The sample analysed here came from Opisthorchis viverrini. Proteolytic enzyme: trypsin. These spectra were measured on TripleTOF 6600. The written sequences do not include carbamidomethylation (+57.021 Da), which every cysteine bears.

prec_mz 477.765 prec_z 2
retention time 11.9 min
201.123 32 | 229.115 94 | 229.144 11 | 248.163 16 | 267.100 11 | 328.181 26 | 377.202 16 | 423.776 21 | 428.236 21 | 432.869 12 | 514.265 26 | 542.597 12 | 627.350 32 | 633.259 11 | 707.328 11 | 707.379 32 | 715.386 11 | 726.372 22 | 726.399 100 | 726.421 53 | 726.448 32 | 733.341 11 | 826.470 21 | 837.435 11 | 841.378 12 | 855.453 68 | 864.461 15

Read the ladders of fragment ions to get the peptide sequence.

Precursor: m/z 477.765; charge: 2+; neutral mass: 953.515 Da.

y series read C-terminus first; origin at water plus a proton (19.018):
y2 248.163: +229.145 = a gap consistent with K + T
y3 377.202: +129.039 = E
y4 514.265: +137.063 = H
y5 627.350: +113.085 = L/I
y6 726.421: +99.071 = V
y7 855.453: +129.032 = E
What remains between the final y ion and the whole peptide (MH+)? 99.07 = V

Series: b; read from: N-terminus; start: a proton (1.007):
b2 229.115: +228.108 = a gap consistent with D + L/I, or E + V, or M + P
b3 328.181: +99.066 = V
b(n) 707.379: +379.198 = an open gap
The whole peptide (MH+ - H2O) lies 229.13 above the last b ion, matching a gap consistent with K + T

Reading, N- to C-terminus: VEVLHE[229.145 Da] (unresolved stretches are given as masses). L = Leu or Ile.

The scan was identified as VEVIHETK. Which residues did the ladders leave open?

Gap 229.145 -> TK (229.143)
The whole peptide comes to 953.518 Da, against 953.515 measured.

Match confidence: confident
Assignments: 229.12: b2; 855.45: y7; 726.42: y6; 201.12: a2; 627.35: y5; 707.38: b6; 328.18: b3; 514.27: y4; 428.24: y7^2; 248.16: y2; 377.20: y3; 837.44: y7-H2O